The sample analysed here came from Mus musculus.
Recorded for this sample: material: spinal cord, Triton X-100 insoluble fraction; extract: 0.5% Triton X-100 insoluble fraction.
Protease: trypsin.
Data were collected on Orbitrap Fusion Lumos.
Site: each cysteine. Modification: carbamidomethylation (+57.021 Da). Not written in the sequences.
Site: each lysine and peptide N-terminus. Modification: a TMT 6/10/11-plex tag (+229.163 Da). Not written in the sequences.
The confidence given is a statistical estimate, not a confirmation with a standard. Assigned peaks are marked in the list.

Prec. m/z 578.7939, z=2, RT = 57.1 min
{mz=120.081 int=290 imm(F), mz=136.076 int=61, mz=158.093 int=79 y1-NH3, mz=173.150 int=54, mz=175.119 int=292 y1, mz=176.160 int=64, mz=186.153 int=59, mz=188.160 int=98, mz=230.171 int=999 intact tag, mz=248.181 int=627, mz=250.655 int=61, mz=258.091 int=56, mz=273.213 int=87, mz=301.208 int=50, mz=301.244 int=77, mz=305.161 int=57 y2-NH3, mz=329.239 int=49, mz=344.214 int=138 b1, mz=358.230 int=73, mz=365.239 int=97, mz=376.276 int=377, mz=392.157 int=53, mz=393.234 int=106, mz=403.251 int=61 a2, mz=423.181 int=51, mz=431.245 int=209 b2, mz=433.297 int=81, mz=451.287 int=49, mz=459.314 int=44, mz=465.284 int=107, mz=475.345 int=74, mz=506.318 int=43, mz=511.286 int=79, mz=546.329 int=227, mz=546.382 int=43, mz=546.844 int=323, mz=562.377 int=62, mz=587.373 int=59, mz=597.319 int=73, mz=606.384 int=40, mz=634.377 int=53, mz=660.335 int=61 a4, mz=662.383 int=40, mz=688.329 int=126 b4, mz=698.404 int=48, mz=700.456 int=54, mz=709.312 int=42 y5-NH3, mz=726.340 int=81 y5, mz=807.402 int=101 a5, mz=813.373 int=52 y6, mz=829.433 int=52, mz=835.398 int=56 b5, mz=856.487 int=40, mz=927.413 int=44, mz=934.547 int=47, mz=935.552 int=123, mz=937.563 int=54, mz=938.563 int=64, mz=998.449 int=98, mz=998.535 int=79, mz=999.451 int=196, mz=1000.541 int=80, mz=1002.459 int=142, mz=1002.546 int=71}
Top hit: NSPCFFR, probability 0.99
Modified residues: only the fixed ones
Molecular formula: C49[13C]4H78N13[15N]O13S
Mass error: +3.0 ppm
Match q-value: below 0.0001
Organism: Mus musculus
Observed mass: 1155.573 Da